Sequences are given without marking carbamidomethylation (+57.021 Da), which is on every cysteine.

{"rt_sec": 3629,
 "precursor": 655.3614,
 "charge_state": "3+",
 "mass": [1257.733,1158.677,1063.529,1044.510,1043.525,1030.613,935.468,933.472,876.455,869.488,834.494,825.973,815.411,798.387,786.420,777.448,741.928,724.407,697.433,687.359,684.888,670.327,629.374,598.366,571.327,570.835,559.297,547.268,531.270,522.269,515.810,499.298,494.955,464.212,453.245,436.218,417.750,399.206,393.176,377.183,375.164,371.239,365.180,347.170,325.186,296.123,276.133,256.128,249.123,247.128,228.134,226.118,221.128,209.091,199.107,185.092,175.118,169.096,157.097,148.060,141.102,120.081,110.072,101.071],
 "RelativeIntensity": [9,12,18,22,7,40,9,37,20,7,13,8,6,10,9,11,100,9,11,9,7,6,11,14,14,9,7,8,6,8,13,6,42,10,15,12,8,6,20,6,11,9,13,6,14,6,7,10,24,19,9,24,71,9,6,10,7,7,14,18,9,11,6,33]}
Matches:
- EPSPAPQVQPVHVVQPVR 99%
Molecular formula: C88H142N26O25; Share of listed intensity explained: 45%; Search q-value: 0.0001; From protein: 26S proteasome non-ATPase regulatory subunit 1 homolog (AXG93_2458s1040, A0A176VH78); Location: 385-402; Taxon: Marchantia polymorpha; Neutral mass: 1963.062 Da; Order taken from the database: E1-P2, P6-Q7, P10-V11, P16-V17
Fragment matches:
741.928 → y(13)++
1030.613 → y(9)
101.071 → imm(Q)
393.176 → b(4)-H2O
453.245 → internal PQVQ
325.186 → internal PQV
571.327 → y(10)-NH3++
598.366 → y(5)
515.810 → y(9)++
834.494 → y(7)
1158.677 → y(10)
629.374 → y(11)++
777.448 → y(14)++
697.433 → y(6)
464.212 → b(5)-H2O
256.128 → internal SPA
209.091 → b(2)-H2O
371.239 → y(3)
1257.733 → y(11)
417.750 → y(7)++
825.973 → y(15)++
684.888 → y(12)-NH3++
869.488 → y(16)++
175.118 → y(1)
296.123 → b(3)-H2O
110.072 → imm(H)
499.298 → y(4)
199.107 → a(2)

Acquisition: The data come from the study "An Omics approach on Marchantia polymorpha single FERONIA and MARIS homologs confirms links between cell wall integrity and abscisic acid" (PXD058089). The material is from Marchantia polymorpha. Experimental condition: run type: fraction series; material: thallus with rhizoids; pooled conditions: Tak-1, Tak-2, Mpfer-1, Mpmri-1; extract: strong cation exchange fractionation; fraction: SCX fraction 6. Digestion enzyme: trypsin. Tandem mass spectra were obtained on Q Exactive Plus by means of HCD fragmentation.